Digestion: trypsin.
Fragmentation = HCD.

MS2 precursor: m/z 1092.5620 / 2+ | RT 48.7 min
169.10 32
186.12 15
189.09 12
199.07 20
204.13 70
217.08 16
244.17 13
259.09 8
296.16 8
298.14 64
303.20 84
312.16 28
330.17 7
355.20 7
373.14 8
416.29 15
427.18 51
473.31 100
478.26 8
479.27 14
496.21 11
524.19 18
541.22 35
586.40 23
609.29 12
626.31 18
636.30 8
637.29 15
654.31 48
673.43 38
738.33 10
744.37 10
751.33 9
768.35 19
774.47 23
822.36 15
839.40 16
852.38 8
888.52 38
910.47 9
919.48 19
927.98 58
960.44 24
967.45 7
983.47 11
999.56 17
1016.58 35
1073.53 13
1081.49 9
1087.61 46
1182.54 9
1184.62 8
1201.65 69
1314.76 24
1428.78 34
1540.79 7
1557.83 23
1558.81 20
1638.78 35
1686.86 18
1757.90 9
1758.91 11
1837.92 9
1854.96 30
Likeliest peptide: DTLPAEENLNAQNTSIGIVGK 99%
Modifications: none; Chemical formula: C92H154N26O35; Error: +1.1 ppm; Intensity explained: 78%; Bonds covered: 18 of 20; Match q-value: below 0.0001; Order not fixed by the main ion series: D1-T2, G20-K21
Identified fragments: 169.10 -> PA internal; 186.12 -> y2-H2O; 189.09 -> a2; 199.07 -> b2-H2O; 204.13 -> y2; 217.08 -> b2; 259.09 -> EE internal; 298.14 -> PAE internal; 303.20 -> y3; 312.16 -> b3-H2O; 330.17 -> b3; 373.14 -> EEN internal; 416.29 -> y4; 427.18 -> PAEE internal; 473.31 -> y5; 541.22 -> PAEEN internal; 586.40 -> y6; 609.29 -> b6-H2O; 654.31 -> PAEENL internal; 673.43 -> y7; 738.33 -> b7-H2O; 774.47 -> y8; 852.38 -> b8-H2O; 888.52 -> y9; 919.48 -> y18-NH3 2+; 927.98 -> y18 2+; 983.47 -> b9; 1016.58 -> y10; 1087.61 -> y11; 1184.62 -> y12-NH3; 1201.65 -> y12; 1314.76 -> y13; 1428.78 -> y14; 1540.79 -> y15-NH3; 1557.83 -> y15; 1686.86 -> y16; 1757.90 -> y17; 1758.91 -> y17 iso1; 1837.92 -> y18-NH3; 1854.96 -> y18